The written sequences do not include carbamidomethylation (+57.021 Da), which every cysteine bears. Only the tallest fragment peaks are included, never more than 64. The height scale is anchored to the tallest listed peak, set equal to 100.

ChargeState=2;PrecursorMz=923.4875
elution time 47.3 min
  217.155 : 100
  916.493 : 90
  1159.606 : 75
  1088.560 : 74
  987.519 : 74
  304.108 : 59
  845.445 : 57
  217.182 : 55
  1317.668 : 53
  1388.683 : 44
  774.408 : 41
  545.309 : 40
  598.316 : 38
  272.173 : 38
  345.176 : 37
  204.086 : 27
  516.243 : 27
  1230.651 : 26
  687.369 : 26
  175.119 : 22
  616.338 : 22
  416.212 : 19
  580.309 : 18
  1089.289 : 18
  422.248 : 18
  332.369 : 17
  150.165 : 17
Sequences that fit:
1. IATTAASAATAAASAAATTPR [99%]
Modified residues: none | Formula: C76H132N24O29 | Theoretical neutral mass: 1844.9592 Da | Mass error: +0.7 ppm | Share of listed intensity explained: 65% | From protein: Nuclear mitotic apparatus protein 1 (NUMA1, A0ABI0P0E9) | Measured neutral mass: 1844.960 Da | Stretches of unproven order: I1-A6, A17-T19
Identified fragments:
- 175.119: y1
- 272.173: y2
- 545.309: y5
- 774.408: y8
- 845.445: y9
- 916.493: y10
- 987.519: y11
- 1088.560: y12
- 580.309: y13^2+
- 1317.668: y15
- 616.338: b7
- 687.369: b8
- 1159.606: b14
- 1230.651: b15
- 598.316: b7-H2O
- 345.176: int. ATTA

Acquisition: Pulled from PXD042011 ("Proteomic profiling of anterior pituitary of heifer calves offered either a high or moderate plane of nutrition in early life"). Origin (species): Bos taurus. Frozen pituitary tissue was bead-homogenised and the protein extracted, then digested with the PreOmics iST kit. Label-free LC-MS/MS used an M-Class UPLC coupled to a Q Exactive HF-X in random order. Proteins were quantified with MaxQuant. Sample conditions: material: anterior pituitary; time: 21 weeks of age. Digestion protease: trypsin. The technique used to fragment the peptides was HCD.